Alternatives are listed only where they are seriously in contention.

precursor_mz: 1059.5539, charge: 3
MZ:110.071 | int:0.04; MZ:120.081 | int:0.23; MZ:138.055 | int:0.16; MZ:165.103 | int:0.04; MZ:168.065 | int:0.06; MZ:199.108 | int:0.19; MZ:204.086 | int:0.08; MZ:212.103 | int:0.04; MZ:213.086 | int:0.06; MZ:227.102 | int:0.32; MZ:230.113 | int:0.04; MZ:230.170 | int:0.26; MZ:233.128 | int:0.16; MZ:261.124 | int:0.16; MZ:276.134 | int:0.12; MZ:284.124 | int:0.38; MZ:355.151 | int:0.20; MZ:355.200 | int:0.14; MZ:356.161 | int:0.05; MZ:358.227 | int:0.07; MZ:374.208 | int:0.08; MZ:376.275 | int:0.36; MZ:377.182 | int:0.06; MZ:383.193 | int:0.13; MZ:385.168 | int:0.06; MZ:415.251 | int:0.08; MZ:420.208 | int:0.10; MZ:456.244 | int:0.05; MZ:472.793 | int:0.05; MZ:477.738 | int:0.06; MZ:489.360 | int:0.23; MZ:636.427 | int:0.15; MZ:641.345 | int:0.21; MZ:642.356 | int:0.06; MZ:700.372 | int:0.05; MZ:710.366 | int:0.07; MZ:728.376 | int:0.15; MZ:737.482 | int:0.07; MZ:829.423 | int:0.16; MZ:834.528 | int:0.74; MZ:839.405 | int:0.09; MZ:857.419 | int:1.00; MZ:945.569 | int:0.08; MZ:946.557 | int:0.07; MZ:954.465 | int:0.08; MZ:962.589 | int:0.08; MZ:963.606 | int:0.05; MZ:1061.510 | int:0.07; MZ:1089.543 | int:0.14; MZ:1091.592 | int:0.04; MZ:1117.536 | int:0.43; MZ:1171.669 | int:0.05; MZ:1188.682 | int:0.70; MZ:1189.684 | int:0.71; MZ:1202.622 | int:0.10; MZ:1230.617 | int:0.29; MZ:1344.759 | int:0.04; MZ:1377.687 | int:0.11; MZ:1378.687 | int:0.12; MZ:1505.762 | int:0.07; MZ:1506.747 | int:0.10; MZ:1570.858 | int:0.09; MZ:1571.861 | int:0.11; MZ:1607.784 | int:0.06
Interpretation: (tmt)-GAGPESEPYIFQTPEGVPEQPTFLK(tmt) (prob. 99%)
Elemental formula: C141[13C]8H224N30[15N]2O44; Precursor mass error: -2.7 ppm; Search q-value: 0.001; Protein: Neural cell adhesion molecule L1-like protein (CHL1, O00533); Species: Homo sapiens; Observed mass: 3175.640 Da; Order taken from the database: G1-A2, P4-E5, Q12-T13, P14-E15, G16-V17, P18-E19
Matched peaks:
* 120.081 = F immonium
* 199.108 = internal TP
* 212.103 = internal QT-H2O
* 227.102 = internal PE
* 230.113 = internal QT
* 230.170 = cleaved tag
* 233.128 = internal PY-CO
* 261.124 = internal PY
* 276.134 = internal FQ
* 284.124 = internal GPE
* 358.227 = b2
* 374.208 = internal PYI
* 376.275 = y1
* 377.182 = internal FQT
* 383.193 = internal PEGV
* 385.168 = internal TPEG
* 415.251 = b3
* 472.793 = y6-H2O++
* 489.360 = y2
* 636.427 = y3
* 641.345 = b5
* 710.366 = b6-H2O
* 728.376 = b6
* 737.482 = y4
* 829.423 = a7
* 834.528 = y5
* 839.405 = b7-H2O
* 857.419 = b7
* 945.569 = y6-NH3
* 954.465 = b8
* 962.589 = y6
* 1089.543 = a9
* 1117.536 = b9
* 1188.682 = y8
* 1189.684 = y8 iso1
* 1202.622 = a10
* 1230.617 = b10
* 1344.759 = y10
* 1377.687 = b11
* 1378.687 = b11 iso1
* 1570.858 = y12
* 1571.861 = y12 iso1

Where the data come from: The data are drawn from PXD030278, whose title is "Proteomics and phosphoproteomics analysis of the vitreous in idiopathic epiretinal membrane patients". The sample was prepared from Homo sapiens. Sample conditions: material: vitreous humor. The proteins had been digested by trypsin. Mass spectrometer Orbitrap Exploris 480, fragmentation HCD.